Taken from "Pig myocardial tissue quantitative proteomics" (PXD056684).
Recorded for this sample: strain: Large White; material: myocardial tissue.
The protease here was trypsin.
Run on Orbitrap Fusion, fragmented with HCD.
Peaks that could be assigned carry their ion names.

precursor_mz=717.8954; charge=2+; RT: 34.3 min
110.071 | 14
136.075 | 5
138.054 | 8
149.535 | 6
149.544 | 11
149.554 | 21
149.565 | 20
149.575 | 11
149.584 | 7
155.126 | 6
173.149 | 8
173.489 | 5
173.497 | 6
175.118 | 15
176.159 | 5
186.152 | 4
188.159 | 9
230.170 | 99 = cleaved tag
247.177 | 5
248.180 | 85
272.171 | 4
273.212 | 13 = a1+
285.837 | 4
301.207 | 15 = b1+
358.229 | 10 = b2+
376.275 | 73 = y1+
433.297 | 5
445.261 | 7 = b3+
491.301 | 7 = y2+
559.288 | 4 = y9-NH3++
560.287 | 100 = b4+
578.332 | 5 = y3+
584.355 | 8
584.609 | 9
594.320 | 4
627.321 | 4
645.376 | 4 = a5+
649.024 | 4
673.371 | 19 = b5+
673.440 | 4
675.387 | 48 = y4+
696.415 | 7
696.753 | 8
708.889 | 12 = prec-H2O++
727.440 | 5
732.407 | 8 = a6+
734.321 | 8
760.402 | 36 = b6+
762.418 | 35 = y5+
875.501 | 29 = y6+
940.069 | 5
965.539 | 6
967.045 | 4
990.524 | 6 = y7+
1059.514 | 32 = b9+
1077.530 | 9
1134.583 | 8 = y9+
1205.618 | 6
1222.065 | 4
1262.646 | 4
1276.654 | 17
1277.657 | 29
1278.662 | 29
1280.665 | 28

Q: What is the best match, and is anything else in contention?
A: [+229.1629]-AGSDISPSDK[+229.1629]
How sure: 99%
Alternative assignments: n/a